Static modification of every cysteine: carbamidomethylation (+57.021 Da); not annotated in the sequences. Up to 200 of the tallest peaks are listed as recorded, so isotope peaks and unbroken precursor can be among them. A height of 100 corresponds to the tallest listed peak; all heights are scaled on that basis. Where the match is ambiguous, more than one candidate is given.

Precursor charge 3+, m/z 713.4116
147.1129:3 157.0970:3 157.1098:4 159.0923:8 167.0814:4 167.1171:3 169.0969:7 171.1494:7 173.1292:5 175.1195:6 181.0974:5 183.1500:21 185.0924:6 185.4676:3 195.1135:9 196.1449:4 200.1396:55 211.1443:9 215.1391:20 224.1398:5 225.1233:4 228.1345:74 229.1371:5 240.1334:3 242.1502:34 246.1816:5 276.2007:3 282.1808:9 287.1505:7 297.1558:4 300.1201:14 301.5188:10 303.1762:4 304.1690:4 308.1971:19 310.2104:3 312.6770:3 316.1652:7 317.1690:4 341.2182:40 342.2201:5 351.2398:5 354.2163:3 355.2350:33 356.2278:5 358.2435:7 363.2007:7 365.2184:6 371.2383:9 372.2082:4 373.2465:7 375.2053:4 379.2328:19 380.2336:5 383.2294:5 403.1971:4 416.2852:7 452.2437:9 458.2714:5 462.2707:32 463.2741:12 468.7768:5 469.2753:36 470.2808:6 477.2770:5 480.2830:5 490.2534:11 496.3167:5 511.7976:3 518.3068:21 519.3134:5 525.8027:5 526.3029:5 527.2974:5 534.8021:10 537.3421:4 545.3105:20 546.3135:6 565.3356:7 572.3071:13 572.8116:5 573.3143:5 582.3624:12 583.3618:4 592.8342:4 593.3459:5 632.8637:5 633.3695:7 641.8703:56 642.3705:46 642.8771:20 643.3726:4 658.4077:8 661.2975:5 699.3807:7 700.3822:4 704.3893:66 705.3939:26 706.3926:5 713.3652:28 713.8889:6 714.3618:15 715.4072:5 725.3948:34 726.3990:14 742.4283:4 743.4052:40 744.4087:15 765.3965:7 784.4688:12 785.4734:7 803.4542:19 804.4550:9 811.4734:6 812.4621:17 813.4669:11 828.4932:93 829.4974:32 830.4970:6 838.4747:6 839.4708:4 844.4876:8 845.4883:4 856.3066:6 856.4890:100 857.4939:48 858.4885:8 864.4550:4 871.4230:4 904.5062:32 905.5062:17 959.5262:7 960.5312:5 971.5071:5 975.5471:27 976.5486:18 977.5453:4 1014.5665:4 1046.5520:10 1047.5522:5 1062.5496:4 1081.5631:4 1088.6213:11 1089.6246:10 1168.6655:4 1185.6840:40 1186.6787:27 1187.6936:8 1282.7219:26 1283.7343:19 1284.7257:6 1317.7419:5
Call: RTSISPTLPPLATVWFRPV (prob. 0.99)
Modifications: none
Chemical formula: C101H160N26O25
Precursor mass error: +3.8 ppm
Matched intensity: 59%
Observed mass: 2137.213 Da
Residues whose order the peaks leave open: R1-I4, P6-T7, P18-V19
Matched peaks: 157.0970 is internal-SP-CO | 159.0923 is immonium W | 167.0814 is internal-SP-H2O | 167.1171 is internal-PP-CO | 183.1500 is internal-LP-CO | 185.0924 is internal-SP | 195.1135 is internal-PP | 211.1443 is internal-LP | 215.1391 is y2 | 282.1808 is internal-PLA | 308.1971 is internal-LPP | 312.6770 is b6-H2O(2+) | 354.2163 is y3-NH3 | 363.2007 is b7-H2O(2+) | 371.2383 is y3 | 372.2082 is b7(2+) | 379.2328 is internal-PPLA | 380.2336 is internal-PPLA iso1 | 383.2294 is internal-PLAT | 458.2714 is b4 | 477.2770 is b9(2+) | 480.2830 is internal-PPLAT | 490.2534 is internal-WFR | 518.3068 is y4 | 519.3134 is y4 iso1 | 525.8027 is b10(2+) | 526.3029 is b10(2+) iso1 | 527.2974 is b5-H2O | 545.3105 is b5 | 546.3135 is b5 iso1 | 593.3459 is y10(2+) | 632.8637 is y11-H2O(2+) | 633.3695 is y11-NH3(2+) | 641.8703 is y11(2+) | 642.3705 is y11(2+) iso1 | 642.8771 is y11(2+) iso2 | 704.3893 is y5 | 705.3939 is y5 iso1 | 706.3926 is y5 iso2 | 715.4072 is a7 | 725.3948 is b7-H2O | 726.3990 is b7-H2O iso1 | 743.4052 is b7 | 744.4087 is b7 iso1 | 803.4542 is y6 | 804.4550 is y6 iso1 | 828.4932 is a8 | 829.4974 is a8 iso1 | 830.4970 is a8 iso2 | 838.4747 is b8-H2O | 839.4708 is b8-H2O iso1 | 856.4890 is b8 | 857.4939 is b8 iso1 | 904.5062 is y7 | 905.5062 is y7 iso1 | 975.5471 is y8 | 976.5486 is y8 iso1 | 977.5453 is y8 iso2 | 1088.6213 is y9 | 1089.6246 is y9 iso1 | 1168.6655 is y10-NH3 | 1185.6840 is y10 | 1186.6787 is y10 iso1 | 1282.7219 is y11 | 1283.7343 is y11 iso1 | 1317.7419 is b13-H2O

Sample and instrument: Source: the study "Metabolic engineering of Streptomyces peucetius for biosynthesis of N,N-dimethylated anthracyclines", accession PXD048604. Derived from Streptomyces peucetius subsp. caesius. Protein cleavage by trypsin. The instrument was Q Exactive HF, and the fragmentation method was HCD.